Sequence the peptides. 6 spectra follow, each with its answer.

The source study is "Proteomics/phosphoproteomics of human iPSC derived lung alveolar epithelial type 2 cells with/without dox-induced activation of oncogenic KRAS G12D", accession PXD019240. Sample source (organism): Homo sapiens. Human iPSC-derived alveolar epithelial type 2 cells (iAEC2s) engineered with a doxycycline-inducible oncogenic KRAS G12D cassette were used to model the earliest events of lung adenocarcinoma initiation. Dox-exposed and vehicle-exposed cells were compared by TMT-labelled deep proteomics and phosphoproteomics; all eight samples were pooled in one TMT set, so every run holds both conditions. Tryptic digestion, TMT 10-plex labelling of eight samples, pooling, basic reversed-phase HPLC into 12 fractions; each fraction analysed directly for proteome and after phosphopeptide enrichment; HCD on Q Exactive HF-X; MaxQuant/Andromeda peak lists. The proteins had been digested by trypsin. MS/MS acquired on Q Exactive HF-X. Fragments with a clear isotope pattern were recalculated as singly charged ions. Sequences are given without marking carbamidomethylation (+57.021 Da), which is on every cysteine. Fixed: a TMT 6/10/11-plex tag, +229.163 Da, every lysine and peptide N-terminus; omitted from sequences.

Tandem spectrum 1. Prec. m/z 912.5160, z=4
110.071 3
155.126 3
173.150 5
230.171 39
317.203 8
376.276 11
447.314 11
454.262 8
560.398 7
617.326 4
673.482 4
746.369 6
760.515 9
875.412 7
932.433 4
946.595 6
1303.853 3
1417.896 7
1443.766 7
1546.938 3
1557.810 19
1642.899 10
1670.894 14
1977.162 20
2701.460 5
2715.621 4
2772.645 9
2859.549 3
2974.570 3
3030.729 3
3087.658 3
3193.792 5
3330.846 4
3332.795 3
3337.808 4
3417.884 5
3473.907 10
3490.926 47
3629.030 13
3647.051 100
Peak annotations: 376.28 is y1; 447.31 is y2; 560.40 is y3; 673.48 is y4; 760.52 is y5; 946.60 is y6; 1303.85 is y7; 1417.90 is y8; 1546.94 is y9; 1977.16 is y13; 2715.62 is y18; 2772.65 is y19; 3030.73 is y21; 3193.79 is y22; 3330.85 is y23; 317.20 is b1; 454.26 is b2; 617.33 is b3; 746.37 is b4; 875.41 is b5; 932.43 is b6; 1443.77 is b9; 1557.81 is b10; 1670.89 is b11; 2701.46 is b18; 2974.57 is b20; 3087.66 is b21; 1642.90 is a11; 3647.05 is p; 110.07 is immonium H; 230.17 is whole tag
Top hit: SHYEEGPGKNLPFSVENKWSLLAK [high, 99%]

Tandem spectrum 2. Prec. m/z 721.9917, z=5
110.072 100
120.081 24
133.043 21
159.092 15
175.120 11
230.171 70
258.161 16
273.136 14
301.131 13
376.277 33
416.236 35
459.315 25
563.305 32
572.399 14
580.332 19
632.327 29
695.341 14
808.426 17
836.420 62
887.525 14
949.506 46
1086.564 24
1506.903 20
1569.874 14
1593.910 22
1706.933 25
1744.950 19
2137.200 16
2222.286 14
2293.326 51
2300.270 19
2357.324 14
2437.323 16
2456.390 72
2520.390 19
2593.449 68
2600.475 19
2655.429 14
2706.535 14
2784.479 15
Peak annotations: 376.28 is y1; 2357.32 is y14; 2520.39 is y15; 416.24 is b2; 563.31 is b3; 836.42 is b5; 949.51 is b6; 1086.56 is b7; 2655.43 is b17; 2784.48 is b18; 459.32 is y2-64; 572.40 is y3-64; 887.53 is y5-64; 1593.91 is y9-64; 2222.29 is y13-64; 2293.33 is y14-64; 2456.39 is y15-64; 2593.45 is y16-64; 2706.54 is y17-64; 808.43 is a5; 110.07 is immonium H; 120.08 is immonium F; 133.04 is immonium C(cam); 159.09 is immonium W; 230.17 is whole tag
Top hit: ADFCIIHYAGKVDYKADEWLM[Oxidation]K [fairly high, 90%]

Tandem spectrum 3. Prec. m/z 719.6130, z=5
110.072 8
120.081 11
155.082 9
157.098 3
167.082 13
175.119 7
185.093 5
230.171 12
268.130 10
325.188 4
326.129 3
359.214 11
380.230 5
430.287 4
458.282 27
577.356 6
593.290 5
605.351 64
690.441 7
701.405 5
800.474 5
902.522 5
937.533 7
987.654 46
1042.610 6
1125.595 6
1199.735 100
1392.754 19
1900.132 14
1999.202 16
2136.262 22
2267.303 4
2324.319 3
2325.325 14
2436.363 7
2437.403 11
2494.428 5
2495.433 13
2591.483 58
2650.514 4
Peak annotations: 175.12 is y1; 987.65 is y7; 1199.74 is y9; 1900.13 is y13; 1999.20 is y14; 2136.26 is y15; 2267.30 is y16; 2324.32 is y17; 2437.40 is y18; 2494.43 is y19; 2591.48 is y20; 359.21 is b1; 458.28 is b2; 605.35 is b3; 902.52 is b6; 430.29 is a2; 577.36 is a3; 155.08 is int PG; 157.10 is int PS-28; 167.08 is int PS-18; 185.09 is int PS; 325.19 is int PGLG; 326.13 is int GMH; 593.29 is int PGLGMH; 701.41 is int EVKD; 110.07 is immonium H; 120.08 is immonium F; 230.17 is whole tag; 2495.43 is y19 13C
Top hit: EVFLPSTPGLGMHVEVKDPDGKVVLSR [high, 99%]

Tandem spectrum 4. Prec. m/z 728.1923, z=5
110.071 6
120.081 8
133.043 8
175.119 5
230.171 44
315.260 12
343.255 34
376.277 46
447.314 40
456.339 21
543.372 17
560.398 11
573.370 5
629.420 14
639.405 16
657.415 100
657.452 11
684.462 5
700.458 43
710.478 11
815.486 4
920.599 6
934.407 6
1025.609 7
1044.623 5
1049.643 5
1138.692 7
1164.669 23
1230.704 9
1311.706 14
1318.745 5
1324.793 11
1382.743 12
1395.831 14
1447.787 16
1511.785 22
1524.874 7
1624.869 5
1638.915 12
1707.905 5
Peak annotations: 175.12 is y1; 1025.61 is y6; 1138.69 is y7; 1324.79 is y9; 1395.83 is y10; 1524.87 is y11; 1638.92 is y12; 920.60 is b4; 1049.64 is b5; 1164.67 is b6; 1311.71 is b7; 1382.74 is b8; 1511.79 is b9; 1624.87 is b10; 1318.75 is b8-64; 1447.79 is b9-64; 1707.91 is b11-18; 110.07 is immonium H; 120.08 is immonium F; 133.04 is immonium C(cam); 230.17 is whole tag
Top hit: FSKVEDM[Oxidation]AELTCLNEASVLHNLKER [high, 99%]

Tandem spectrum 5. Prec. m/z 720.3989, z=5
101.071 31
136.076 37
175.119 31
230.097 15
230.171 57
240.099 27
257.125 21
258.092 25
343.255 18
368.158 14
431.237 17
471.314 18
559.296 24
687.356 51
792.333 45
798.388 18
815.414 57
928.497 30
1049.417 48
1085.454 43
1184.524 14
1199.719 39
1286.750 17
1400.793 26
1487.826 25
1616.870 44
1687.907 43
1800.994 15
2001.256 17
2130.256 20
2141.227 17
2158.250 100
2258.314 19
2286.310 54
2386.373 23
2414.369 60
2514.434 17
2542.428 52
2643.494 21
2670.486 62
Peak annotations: 175.12 is y1; 431.24 is y3; 559.30 is y4; 687.36 is y5; 815.41 is y6; 928.50 is y7; 343.26 is b1; 471.31 is b2; 1199.72 is b6; 1286.75 is b7; 1400.79 is b8; 1487.83 is b9; 1616.87 is b10; 1687.91 is b11; 1800.99 is b12; 2158.25 is b13; 2286.31 is b14; 2414.37 is b15; 2542.43 is b16; 2670.49 is b17; 798.39 is y6-17; 2141.23 is b13-17; 2130.26 is a13; 2258.31 is a14; 2386.37 is a15; 2514.43 is a16; 257.13 is int QQ; 101.07 is immonium Q; 230.17 is whole tag
Top hit: LQQENKSNSEALKQQQQLQQQQQR [high, 99%]

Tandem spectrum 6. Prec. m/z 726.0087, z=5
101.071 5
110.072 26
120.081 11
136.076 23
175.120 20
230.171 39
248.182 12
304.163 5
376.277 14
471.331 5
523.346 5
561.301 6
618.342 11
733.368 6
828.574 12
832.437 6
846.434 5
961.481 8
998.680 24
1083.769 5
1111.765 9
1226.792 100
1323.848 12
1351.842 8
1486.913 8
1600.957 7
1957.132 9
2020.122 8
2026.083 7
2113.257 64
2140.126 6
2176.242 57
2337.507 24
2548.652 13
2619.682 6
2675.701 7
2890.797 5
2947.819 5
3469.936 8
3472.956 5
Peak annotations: 175.12 is y1; 618.34 is y5; 733.37 is y6; 832.44 is y7; 961.48 is y8; 2026.08 is y16; 2140.13 is y17; 828.57 is b3; 471.33 is b4^2; 998.68 is b5; 1111.77 is b6; 1226.79 is b7; 1323.85 is b8; 1486.91 is b9; 1600.96 is b10; 1083.77 is a6; 101.07 is immonium Q; 110.07 is immonium H; 136.08 is immonium Y; 230.17 is whole tag
Top hit: KIQLGIDPYNAGSLKNHQEVDMNVVR [high, 99%]